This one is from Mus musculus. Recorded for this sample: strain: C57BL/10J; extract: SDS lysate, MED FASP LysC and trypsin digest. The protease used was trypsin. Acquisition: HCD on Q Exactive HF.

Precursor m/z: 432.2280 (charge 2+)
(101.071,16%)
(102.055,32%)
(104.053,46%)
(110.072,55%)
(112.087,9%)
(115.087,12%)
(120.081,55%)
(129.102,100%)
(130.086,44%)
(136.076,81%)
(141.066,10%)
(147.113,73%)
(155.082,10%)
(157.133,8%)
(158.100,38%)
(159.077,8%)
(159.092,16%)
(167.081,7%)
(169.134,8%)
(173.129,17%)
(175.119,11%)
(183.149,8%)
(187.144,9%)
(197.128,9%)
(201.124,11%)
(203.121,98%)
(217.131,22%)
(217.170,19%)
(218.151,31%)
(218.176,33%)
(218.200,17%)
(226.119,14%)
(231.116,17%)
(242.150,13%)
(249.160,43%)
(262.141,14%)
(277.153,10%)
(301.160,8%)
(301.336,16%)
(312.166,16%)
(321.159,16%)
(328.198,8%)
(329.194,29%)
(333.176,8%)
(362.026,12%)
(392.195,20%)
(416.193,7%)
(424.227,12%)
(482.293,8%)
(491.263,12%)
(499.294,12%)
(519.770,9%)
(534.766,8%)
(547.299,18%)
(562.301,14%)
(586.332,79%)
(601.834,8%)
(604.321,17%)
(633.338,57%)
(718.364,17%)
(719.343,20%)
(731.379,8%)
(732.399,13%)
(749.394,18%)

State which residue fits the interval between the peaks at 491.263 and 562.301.
Observed 71.038, residue mass 71.037, matched to alanine (A).

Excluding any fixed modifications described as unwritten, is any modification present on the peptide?
None.

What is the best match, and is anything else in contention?
* MVAAVACAK - 99%

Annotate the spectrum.
- 104.053: imm(M)
- 129.102: y1-H2O
- 130.086: y1-NH3
- 147.113: y1
- 201.124: y2-NH3
- 203.121: a2
- 218.151: y2
- 231.116: b2
- 242.150: VAA internal
- 321.159: y3
- 392.195: y4
- 491.263: y5
- 562.301: y6
- 633.338: y7

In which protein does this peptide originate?
Methylcrotonoyl-CoA carboxylase beta chain, mitochondrial (Mccc2, Q3ULD5), residues 425 to 433.